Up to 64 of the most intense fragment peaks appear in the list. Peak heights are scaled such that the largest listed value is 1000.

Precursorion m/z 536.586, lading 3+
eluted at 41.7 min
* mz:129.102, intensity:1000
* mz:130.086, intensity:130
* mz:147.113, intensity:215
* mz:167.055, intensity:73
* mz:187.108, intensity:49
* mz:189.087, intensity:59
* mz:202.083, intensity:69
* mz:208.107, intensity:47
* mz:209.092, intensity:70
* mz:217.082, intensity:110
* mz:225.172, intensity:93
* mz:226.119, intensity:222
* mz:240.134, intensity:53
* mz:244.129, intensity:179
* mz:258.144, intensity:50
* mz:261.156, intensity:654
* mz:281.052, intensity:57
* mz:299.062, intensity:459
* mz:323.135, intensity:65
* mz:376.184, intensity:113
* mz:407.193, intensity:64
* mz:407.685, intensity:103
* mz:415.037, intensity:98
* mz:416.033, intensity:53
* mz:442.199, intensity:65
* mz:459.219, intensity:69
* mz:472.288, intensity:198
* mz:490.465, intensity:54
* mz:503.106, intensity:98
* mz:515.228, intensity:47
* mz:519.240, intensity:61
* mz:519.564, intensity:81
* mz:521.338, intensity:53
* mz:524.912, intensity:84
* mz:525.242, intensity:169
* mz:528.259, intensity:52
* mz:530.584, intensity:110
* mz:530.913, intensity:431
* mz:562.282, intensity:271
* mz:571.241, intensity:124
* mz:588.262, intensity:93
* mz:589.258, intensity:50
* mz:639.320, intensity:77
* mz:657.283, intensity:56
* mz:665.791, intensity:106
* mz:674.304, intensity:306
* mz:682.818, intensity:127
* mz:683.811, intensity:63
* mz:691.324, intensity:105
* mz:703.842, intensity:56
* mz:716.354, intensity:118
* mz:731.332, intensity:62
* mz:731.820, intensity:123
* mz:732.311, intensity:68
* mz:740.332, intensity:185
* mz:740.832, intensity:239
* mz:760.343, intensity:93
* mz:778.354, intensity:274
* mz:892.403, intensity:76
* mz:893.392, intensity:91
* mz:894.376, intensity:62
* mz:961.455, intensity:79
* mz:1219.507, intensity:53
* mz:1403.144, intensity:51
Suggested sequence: KDTNEKNSESVDNK
Match probability: 90%
PTMs: none | Elemental formula: C63H106N20O29 | Theoretical neutral mass: 1606.7435 Da | Intensity explained: 68% | Bonds covered: 11 of 13 | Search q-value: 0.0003 | Protein: 5'-3' exoribonuclease 1 (XRN1, P22147) | Location: 1293-1306 | Species: Saccharomyces cerevisiae | Order not shown by the fragments: T3-N4, S10-V11
Assigned peaks: y1-H2O at 129.10 | y1-NH3 at 130.09 | y1 at 147.11 | int(SV) at 187.11 | int(DT-CO) at 189.09 | int(NS) at 202.08 | int(DT) at 217.08 | b2-H2O at 226.12 | int(EK-H2O) at 240.13 | b2 at 244.13 | int(EK) at 258.14 | y2 at 261.16 | y3 at 376.18 | b7-NH3 2+ at 407.19 | b4 at 459.22 | b9-NH3 2+ at 515.23 | parent-H2O 3+ at 530.58 | parent-NH3 3+ at 530.91 | y5 at 562.28 | b5-NH3 at 571.24 | b5 at 588.26 | b12-NH3 2+ at 665.79 | b12 2+ at 674.30 | y12 2+ at 682.82 | y6 at 691.32 | b6 at 716.35 | b13 2+ at 731.33 | y13-NH3 2+ at 731.82 | y13 2+ at 740.33 | y13 2+ 13C at 740.83 | y7-H2O at 760.34 | y7 at 778.35 | y8 at 892.40

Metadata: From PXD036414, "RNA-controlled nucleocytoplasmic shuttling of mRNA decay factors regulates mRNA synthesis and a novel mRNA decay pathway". The sample comes from Saccharomyces cerevisiae. Recorded for this sample: treatment: anti-FLAG pull-down (bait Xrn1-FLAG); extract: SDS-PAGE in-gel tryptic digest. Proteins were digested with trypsin. Mass spectrometer Q Exactive, fragmentation HCD.